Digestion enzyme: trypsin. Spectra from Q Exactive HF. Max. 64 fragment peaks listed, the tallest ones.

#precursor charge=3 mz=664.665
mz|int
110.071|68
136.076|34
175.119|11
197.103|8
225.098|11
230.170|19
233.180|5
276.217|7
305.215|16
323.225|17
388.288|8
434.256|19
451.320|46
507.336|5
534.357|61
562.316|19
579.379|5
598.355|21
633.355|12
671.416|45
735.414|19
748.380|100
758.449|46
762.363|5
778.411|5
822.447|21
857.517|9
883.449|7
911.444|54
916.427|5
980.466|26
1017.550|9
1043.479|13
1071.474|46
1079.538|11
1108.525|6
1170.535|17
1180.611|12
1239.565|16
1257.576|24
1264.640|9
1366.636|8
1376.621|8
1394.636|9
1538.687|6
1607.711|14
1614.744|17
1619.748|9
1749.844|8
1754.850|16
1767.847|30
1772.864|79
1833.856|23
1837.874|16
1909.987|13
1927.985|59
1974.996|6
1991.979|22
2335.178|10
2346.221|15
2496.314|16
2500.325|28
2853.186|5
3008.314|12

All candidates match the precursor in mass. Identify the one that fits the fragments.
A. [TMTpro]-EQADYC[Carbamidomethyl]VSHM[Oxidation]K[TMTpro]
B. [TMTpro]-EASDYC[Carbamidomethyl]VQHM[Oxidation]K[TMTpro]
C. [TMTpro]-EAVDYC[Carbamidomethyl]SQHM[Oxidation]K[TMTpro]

Result: A, [TMTpro]-EQADYC[Carbamidomethyl]VSHM[Oxidation]K[TMTpro]. Matched b and y ions by option: 13 for A, 6 for B and 6 for C.

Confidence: 0.99
Interpreted peaks:
- immonium H, 110.071
- immonium Y, 136.076
- internal-SH-CO, 197.103
- internal-SH, 225.098
- intact tag, 305.215
- b1, 434.256
- y1, 451.320
- y2-CH4SO, 534.357
- b2, 562.316
- y2, 598.355
- b3, 633.355
- y3-CH4SO, 671.416
- y3, 735.414
- b4, 748.380
- y4-CH4SO, 758.449
- y4, 822.447
- y5-CH4SO, 857.517
- a5, 883.449
- b5, 911.444
- y6-CH4SO, 1017.550
- a6, 1043.479
- b6, 1071.474
- b7, 1170.535
- y7-CH4SO, 1180.611
- b8-H2O, 1239.565
- b8, 1257.576
- a9, 1366.636
- b9-H2O, 1376.621
- b9, 1394.636
- p, 1991.979